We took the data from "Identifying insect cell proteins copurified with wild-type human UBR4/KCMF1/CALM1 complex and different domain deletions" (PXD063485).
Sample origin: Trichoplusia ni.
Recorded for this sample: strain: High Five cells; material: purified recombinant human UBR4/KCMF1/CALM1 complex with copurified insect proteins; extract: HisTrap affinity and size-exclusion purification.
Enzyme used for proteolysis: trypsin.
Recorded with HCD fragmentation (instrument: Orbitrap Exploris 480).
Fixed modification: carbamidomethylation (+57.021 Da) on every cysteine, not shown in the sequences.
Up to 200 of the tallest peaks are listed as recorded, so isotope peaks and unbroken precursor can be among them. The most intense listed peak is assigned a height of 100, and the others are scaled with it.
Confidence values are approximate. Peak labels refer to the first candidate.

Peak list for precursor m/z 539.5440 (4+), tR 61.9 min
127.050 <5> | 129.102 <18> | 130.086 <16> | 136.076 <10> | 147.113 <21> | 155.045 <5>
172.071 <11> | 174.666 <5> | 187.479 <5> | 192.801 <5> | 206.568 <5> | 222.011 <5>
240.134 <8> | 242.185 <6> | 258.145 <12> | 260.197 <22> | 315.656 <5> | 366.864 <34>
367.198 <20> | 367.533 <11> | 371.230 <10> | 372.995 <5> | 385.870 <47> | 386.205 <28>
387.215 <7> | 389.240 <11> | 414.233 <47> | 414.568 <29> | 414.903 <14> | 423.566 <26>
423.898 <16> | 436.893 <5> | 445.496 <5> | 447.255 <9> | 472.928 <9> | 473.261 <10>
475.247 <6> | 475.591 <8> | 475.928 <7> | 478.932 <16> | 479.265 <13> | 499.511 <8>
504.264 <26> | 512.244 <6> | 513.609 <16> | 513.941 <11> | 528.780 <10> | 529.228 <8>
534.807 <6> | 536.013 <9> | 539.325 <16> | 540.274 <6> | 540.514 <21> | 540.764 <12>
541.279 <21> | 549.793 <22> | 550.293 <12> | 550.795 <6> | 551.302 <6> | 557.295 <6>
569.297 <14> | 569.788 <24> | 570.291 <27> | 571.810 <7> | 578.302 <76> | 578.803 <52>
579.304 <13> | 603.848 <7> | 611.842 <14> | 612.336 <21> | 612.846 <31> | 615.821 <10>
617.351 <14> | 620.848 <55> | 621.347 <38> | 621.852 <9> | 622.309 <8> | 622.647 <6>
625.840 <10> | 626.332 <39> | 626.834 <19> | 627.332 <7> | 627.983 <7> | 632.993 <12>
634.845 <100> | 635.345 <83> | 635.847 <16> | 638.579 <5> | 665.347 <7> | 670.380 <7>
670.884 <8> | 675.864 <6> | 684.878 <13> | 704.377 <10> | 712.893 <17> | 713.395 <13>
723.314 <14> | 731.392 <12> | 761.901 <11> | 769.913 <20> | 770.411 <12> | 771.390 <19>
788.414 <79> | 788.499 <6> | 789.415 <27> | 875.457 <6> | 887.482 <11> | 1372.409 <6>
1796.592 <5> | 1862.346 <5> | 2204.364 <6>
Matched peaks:
| m/z | ion |
|---|---|
| 147.113 | y1 +K |
| 260.197 | y2 +L |
| 389.240 | y3 +E |
| 504.264 | y4 +D |
| 617.351 | y5 +L |
| 731.392 | y6 +N |
| 788.414 | y7 +G |
| 887.482 | y8 +V |
| 549.793 | b9^2 |
| 366.864 | b9^3 |
| 578.302 | b10^2 +G |
| 385.870 | b10^3 |
| 634.845 | b11^2 +L |
| 423.566 | b11^3 |
| 712.893 | b13^2 +VG |
| 475.591 | b13^3 |
| 769.913 | b14^2 +N |
| 513.609 | b14^3 |
| 129.102 | y1-18 |
| 130.086 | y1-17 |
| 242.185 | y2-18 |
| 371.230 | y3-18 |
| 771.390 | y7-17 |
| 541.279 | b9-17^2 |
| 569.297 | b10-18^2 |
| 569.788 | b10-17^2 |
| 625.840 | b11-18^2 |
| 626.332 | b11-17^2 |
| 675.864 | b12-17^2 |
| 704.377 | b13-17^2 |
| 875.457 | b16-17^2 |
| 172.071 | int(GN) |
| 367.198 | b9^3 isotope |
| 367.533 | b9^3 2nd isotope |
| 386.205 | b10^3 isotope |
| 423.898 | b11^3 isotope |
| 475.928 | b13^3 isotope |
| 513.941 | b14^3 isotope |
| 550.293 | b9^2 isotope |
| 550.795 | b9^2 2nd isotope |
| 570.291 | b10-17^2 isotope |
| 578.803 | b10^2 isotope |
| 579.304 | b10^2 2nd isotope |
| 626.834 | b11-17^2 isotope |
| 627.332 | b11-17^2 2nd isotope |
| 635.345 | b11^2 isotope |
| 635.847 | b11^2 2nd isotope |
| 713.395 | b13^2 isotope |
| 770.411 | b14^2 isotope |
| 789.415 | y7 isotope |
Peptide candidates:
- SQRRRLGEDGLVGNLDELK (confidence 99%)
Modifications: none
Calculated monoisotopic mass: 2154.1505 Da
Error: -1.7 ppm
Cleavages seen: 10 of 18
Protein match: GTPase-activating protein and VPS9 domain-containing protein 1 (LOC113494592, A0A7E5VKT0)
Position in protein: 1168-1186
Order not shown by the fragments: S1-D9